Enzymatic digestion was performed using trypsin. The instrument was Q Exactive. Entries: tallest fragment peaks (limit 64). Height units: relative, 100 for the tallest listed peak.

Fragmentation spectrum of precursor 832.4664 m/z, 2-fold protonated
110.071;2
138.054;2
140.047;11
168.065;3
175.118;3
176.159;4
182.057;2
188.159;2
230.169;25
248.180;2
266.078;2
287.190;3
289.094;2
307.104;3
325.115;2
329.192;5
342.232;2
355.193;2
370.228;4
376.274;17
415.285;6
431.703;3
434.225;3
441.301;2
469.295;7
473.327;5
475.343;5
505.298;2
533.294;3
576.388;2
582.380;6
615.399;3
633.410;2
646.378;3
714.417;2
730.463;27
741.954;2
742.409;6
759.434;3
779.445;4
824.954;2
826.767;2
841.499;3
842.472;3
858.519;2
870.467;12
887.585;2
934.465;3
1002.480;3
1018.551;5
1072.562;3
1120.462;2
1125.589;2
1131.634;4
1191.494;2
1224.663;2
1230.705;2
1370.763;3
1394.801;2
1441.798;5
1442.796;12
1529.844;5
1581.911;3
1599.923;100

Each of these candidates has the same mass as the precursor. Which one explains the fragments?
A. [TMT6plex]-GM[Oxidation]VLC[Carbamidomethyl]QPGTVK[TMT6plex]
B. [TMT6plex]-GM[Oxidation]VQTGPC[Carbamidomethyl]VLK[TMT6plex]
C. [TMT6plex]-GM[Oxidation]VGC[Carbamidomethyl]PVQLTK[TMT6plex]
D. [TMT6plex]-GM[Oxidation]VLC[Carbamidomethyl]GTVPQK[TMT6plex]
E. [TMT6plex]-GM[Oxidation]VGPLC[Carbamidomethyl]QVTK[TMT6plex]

[TMT6plex]-GM[Oxidation]VLC[Carbamidomethyl]QPGTVK[TMT6plex], choice A.

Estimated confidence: very strong
Fragment assignments:
376.274 → y1 +K[TMT6plex]
475.343 → y2 +V
576.388 → y3 +T
633.410 → y4 +G
730.463 → y5 +P
858.519 → y6 +Q
1018.551 → y7 +C[Carbamidomethyl]
1131.634 → y8 +L
1230.705 → y9 +V
287.190 → b1 +[TMT6plex]-G
434.225 → b2 +M[Oxidation]
533.294 → b3 +V
646.378 → b4 +L
934.465 → b6 +C[Carbamidomethyl]Q
615.399 → y4-18
841.499 → y6-17
370.228 → b2-64
469.295 → b3-64
582.380 → b4-64
742.409 → b5-64
870.467 → b6-64
1125.589 → b9-64
1224.663 → b10-64
505.298 → a3
355.193 → int. PGTV
230.169 → tag ion